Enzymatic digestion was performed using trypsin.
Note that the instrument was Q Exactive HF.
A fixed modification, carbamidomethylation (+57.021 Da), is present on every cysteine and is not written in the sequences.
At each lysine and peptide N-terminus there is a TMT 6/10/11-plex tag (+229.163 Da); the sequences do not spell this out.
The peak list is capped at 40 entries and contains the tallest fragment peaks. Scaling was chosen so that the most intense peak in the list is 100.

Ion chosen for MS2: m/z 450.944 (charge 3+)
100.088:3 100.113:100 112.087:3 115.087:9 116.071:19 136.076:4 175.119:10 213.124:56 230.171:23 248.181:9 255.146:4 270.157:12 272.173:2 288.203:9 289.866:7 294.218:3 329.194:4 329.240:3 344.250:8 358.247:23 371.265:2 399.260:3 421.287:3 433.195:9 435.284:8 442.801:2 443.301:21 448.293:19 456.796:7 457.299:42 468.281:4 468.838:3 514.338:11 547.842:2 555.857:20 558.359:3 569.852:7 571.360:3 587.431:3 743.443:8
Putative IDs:
- KQPTPQPP - 95%
Molecular formula: C56[13C]8H105N13[15N]2O16
Matched intensity: 40%
Measured neutral mass: 1349.810 Da
Peptide ends: one end was not made by the enzyme
Explained peaks:
116.071,y1
213.124,y2
230.171,tag ion
294.218,b1++
358.247,b2++
448.293,b4-H2O++
457.299,b4++
569.852,b6++
587.431,b1